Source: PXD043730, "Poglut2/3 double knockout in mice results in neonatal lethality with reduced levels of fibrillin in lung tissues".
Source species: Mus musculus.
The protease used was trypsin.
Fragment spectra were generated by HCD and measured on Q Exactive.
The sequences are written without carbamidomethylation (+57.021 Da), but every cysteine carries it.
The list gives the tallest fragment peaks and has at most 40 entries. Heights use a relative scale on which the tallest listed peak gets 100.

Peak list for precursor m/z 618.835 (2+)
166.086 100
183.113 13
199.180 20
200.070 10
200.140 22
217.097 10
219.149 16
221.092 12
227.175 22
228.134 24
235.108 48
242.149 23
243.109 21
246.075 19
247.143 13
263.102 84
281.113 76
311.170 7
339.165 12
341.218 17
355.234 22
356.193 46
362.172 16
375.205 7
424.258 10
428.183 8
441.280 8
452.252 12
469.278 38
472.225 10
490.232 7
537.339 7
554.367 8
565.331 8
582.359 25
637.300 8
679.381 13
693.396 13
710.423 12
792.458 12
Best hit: ILQNIQVFDF (confidence 0.99)
Modifications: none; Calculated monoisotopic mass: 1235.6550 Da; Share of listed intensity explained: 80%; Bonds covered: 8 of 9; Organism: Mus musculus; Precursor neutral mass: 1235.655 Da
Peak identities: 166.086 = y1, 199.180 = a2, 200.140 = int. NI-28, 219.149 = int. VF-28, 227.175 = b2, 228.134 = int. NI, 242.149 = int. LQ, 243.109 = int. QN, 247.143 = int. VF, 263.102 = y2-18, 281.113 = y2, 341.218 = int. IQV, 355.234 = b3, 356.193 = int. LQN, 362.172 = int. VFD, 375.205 = int. QVF, 428.183 = y3, 441.280 = a4, 452.252 = b4-17, 469.278 = b4, 490.232 = int. QVFD, 554.367 = a5, 565.331 = b5-17, 582.359 = b5, 637.300 = y5-18, 693.396 = b6-17, 710.423 = b6, 792.458 = b7-17